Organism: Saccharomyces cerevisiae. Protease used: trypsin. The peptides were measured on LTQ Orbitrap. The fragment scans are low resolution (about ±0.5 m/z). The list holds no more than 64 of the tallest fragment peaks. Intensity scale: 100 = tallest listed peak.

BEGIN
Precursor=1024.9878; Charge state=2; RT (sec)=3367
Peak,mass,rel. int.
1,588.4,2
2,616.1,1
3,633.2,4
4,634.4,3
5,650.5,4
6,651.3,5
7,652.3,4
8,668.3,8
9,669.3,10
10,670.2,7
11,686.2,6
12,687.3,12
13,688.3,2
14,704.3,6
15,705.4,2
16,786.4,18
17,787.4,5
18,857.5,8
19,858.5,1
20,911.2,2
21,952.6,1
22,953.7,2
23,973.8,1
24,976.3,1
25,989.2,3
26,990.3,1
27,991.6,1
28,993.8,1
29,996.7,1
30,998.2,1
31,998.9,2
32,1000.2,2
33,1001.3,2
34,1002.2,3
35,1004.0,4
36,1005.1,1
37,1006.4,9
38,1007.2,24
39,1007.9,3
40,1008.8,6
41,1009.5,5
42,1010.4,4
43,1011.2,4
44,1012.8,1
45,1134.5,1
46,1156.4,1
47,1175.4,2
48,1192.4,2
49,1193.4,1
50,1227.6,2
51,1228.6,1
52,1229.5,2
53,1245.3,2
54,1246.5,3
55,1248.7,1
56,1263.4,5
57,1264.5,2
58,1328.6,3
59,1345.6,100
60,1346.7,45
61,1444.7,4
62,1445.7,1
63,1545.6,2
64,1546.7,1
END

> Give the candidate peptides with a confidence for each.
NNSSTTVPNNYAPTTSQPR 0.99

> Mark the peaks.
- 786.4: y7
- 857.5: y8
- 1345.6: y12
- 704.3: b7
- 1192.4: b11
- 1263.4: b12
- 1328.6: y12-NH3
- 686.2: b7-H2O
- 687.3: b7-NH3
- 1246.5: b12-NH3
- 688.3: b7-NH3 iso1
- 705.4: b7 iso1
- 787.4: y7 iso1
- 858.5: y8 iso1
- 1193.4: b11 iso1
- 1264.5: b12 iso1
- 1346.7: y12 iso1

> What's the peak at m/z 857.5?
At m/z 857.5: y8, corresponding to the last 8 residues (APTTSQPR), charge 1+.

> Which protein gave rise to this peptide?
Magnesium transporter ALR1 (ALR1, Q08269), residues 668 to 686.